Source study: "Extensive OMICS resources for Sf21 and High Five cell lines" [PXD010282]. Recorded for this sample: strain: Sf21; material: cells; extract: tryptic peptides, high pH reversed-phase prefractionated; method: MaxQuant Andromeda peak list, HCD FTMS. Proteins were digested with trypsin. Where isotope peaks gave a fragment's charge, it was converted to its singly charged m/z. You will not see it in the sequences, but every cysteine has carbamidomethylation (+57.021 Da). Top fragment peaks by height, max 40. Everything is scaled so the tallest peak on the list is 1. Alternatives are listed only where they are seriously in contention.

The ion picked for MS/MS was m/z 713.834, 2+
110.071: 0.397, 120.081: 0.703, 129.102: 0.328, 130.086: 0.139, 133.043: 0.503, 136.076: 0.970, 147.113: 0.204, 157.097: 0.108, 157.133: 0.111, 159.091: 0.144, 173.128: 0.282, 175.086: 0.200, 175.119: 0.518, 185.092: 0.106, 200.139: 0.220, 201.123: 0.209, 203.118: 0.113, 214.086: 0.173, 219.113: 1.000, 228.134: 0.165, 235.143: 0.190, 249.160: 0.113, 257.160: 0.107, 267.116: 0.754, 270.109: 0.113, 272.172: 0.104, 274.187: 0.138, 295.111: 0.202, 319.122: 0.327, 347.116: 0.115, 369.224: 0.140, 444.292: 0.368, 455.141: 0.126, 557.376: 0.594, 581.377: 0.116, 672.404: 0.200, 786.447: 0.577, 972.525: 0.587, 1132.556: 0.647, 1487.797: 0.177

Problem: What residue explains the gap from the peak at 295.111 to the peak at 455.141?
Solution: A residue mass of 160.031, that of cysteine (C) with carbamidomethylation, matches the observed gap of 160.030.

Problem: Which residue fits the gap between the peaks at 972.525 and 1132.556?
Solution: Here the gap is 160.031, a match for cysteine (C) with carbamidomethylation with its residue mass of 160.031.

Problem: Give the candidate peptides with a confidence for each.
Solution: YMCWNDIGIVR
Confidence in the match: 99%

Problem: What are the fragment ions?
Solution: {"175.119": "y1+", "274.187": "y2+", "444.292": "y4+", "557.376": "y5+", "672.404": "y6+", "786.447": "y7+", "972.525": "y8+", "1132.556": "y9+", "295.111": "b2+", "455.141": "b3+", "257.160": "y2-NH3+", "267.116": "a2+", "319.122": "internal-CW-CO", "347.116": "internal-CW", "133.043": "immonium C(cam)", "136.076": "immonium Y", "159.091": "immonium W"}

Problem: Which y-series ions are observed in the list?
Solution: y1, y2, y4, y5, y6, y7, y8 and y9.

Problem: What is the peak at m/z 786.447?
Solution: That's y7+ at m/z 786.447, in other words the last 7 residues (NDIGIVR), charge 1+.

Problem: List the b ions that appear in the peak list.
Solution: b2 and b3.

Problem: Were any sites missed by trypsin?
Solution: No.